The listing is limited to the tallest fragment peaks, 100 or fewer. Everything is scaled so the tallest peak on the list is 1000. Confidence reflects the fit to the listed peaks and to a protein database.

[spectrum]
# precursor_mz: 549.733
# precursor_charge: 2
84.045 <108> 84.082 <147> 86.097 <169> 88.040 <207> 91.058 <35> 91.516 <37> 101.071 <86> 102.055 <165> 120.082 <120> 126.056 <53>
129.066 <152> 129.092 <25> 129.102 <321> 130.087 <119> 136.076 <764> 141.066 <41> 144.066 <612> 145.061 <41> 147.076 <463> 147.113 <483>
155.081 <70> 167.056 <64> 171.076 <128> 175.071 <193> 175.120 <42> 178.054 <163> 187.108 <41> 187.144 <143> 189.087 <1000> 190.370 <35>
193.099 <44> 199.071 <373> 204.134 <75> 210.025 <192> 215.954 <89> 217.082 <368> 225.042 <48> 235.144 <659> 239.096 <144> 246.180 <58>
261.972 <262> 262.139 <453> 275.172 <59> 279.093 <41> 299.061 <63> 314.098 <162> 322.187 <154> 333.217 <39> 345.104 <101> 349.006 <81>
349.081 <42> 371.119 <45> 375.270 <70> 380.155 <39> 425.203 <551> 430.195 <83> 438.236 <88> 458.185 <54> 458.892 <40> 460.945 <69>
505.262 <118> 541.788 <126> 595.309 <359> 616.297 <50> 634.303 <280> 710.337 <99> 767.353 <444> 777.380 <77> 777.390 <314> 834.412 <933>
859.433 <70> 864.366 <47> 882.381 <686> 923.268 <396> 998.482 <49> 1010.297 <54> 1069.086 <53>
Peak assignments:
  147.113 y1 +K
  262.139 y2 +D
  425.203 y3 +Y
  595.309 y5 +GI
  710.337 y6 +D
  767.353 y7 +G
  882.381 y8 +D
  217.082 b2 +DT
  129.102 y1-H2O
  130.087 y1-NH3
  864.366 y8-H2O
  199.071 b2-H2O
  314.098 b3-H2O
  371.119 b4-H2O
  88.040 a1
  189.087 a2
  345.104 internal DGDG
  84.082 immonium K-NH3
  86.097 immonium L/I
  136.076 immonium Y
Match: DTDGDGIYDK [confident]
Modified residues: none
Theoretical neutral mass: 1097.4513 Da
Intensity explained: 47%
Bonds covered: 7 of 9
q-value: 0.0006
Neutral mass: 1097.451 Da
Order taken from the database: D1-T2, G6-I7

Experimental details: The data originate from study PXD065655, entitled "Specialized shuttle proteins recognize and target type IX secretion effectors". Taxonomy: Flavobacterium johnsoniae. The sample: strain: CJ1827 (streptomycin-resistant derivative of ATCC 17061); material: cell lysate; medium: Casitone Yeast Extract (CYE); extract: anti-GFP co-immunoprecipitation after DSSO cross-linking. The digesting enzyme was trypsin. The mass spectrometer used for acquisition was Q Exactive Plus. The peak lists were processed by MaxQuant, which moves fragments of known charge to their 1+ m/z.